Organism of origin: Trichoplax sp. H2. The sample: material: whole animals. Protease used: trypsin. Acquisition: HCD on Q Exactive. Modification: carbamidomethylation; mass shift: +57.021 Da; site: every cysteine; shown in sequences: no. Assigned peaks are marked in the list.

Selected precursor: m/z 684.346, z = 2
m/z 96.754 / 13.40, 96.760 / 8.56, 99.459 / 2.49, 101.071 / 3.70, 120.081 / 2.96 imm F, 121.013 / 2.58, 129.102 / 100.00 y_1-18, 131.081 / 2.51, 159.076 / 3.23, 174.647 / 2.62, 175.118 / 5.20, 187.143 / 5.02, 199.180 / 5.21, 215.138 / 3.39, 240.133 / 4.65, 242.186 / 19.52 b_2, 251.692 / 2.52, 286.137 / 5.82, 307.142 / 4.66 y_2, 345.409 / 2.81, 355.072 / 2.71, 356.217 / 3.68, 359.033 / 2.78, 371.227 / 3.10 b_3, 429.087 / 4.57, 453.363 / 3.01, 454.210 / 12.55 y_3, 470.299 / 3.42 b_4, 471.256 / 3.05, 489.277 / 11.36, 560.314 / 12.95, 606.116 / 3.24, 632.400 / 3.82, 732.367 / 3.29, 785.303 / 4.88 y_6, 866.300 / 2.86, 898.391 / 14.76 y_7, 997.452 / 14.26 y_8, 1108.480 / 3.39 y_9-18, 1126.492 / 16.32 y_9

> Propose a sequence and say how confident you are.
LKEVLESDFCK
Confidence: 99%
Other possibilities: none